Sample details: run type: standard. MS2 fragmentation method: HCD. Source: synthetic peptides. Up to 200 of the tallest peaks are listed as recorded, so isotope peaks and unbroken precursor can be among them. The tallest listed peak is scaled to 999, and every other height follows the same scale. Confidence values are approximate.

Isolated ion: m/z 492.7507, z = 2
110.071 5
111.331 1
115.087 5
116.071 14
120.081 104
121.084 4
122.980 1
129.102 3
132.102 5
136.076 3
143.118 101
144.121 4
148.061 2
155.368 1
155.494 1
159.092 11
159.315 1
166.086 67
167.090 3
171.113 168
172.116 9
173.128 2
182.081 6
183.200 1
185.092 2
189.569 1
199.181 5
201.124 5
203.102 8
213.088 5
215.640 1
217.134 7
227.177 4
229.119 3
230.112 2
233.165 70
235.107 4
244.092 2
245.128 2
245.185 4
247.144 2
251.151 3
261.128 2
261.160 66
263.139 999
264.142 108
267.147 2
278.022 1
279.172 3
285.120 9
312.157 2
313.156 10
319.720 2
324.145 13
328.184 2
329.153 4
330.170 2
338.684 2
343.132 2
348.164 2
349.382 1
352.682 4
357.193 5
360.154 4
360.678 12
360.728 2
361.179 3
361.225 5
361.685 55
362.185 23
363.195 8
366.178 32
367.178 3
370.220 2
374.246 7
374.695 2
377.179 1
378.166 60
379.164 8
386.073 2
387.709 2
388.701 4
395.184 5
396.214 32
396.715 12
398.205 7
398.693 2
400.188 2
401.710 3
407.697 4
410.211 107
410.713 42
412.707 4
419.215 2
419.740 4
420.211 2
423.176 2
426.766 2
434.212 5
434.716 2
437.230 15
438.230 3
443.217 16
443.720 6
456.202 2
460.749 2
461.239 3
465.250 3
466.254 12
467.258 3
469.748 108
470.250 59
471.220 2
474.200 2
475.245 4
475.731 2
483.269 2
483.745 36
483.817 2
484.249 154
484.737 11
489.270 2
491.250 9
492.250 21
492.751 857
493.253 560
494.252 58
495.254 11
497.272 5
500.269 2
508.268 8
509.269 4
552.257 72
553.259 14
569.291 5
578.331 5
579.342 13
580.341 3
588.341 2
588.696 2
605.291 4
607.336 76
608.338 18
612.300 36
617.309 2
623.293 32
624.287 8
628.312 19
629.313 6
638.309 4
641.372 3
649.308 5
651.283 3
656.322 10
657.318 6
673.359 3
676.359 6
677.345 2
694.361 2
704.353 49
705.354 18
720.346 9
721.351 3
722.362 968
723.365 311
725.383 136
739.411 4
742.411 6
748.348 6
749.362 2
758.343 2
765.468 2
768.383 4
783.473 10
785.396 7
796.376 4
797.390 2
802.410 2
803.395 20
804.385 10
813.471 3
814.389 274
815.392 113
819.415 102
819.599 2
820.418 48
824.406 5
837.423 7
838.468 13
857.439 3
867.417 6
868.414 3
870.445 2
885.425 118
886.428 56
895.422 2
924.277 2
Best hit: VAWHIDPF - 0.99
Formula: C49H65N11O11; Explained intensity: 82%; Bonds covered: 6 of 7; Measured neutral mass: 983.487 Da; Order not shown by the fragments: H4-I5
Interpreted peaks: 110.07 (immonium H), 120.08 (immonium F), 121.08 (immonium F isotope), 143.12 (a2), 144.12 (a2 isotope), 159.09 (immonium W), 166.09 (y1), 167.09 (y1 isotope), 171.11 (b2), 172.12 (b2 isotope), 185.09 (int(DP-CO)), 201.12 (int(ID-CO)), 213.09 (int(DP)), 229.12 (int(ID)), 245.13 (y2-H2O), 251.15 (int(HI)), 263.14 (y2), 264.14 (y2 isotope), 324.15 (int(WH)), 352.68 (b6-H2O++), 357.19 (b3), 360.15 (y3-H2O), 361.69 (b6++), 362.19 (b6++ isotope), 366.18 (int(HID)), 367.18 (int(HID) isotope), 378.17 (y3), 395.18 (int(AWH)), 398.69 (y6-H2O++), 407.70 (y6++), 410.21 (b7++), 410.71 (b7++ isotope), 434.21 (y7-H2O++), 434.72 (y7-H2O++ isotope), 437.23 (int(WHI)), 438.23 (int(WHI) isotope), 443.22 (y7++), 443.72 (y7++ isotope), 483.75 (precursor-H2O++), 492.75 (precursor++), 493.25 (precursor++ isotope), 508.27 (int(AWHI)), 509.27 (int(AWHI) isotope), 552.26 (int(WHID)), 553.26 (int(WHID) isotope), 579.34 (a5), 580.34 (a5 isotope), 607.34 (b5), 608.34 (b5 isotope), 628.31 (y5), 629.31 (y5 isotope), 704.35 (b6-H2O), 705.35 (b6-H2O isotope), 722.36 (b6), 723.37 (b6 isotope), 796.38 (y6-H2O), 814.39 (y6), 815.39 (y6 isotope), 819.42 (b7), 820.42 (b7 isotope), 867.42 (y7-H2O), 868.41 (y7-H2O isotope), 885.43 (y7), 886.43 (y7 isotope)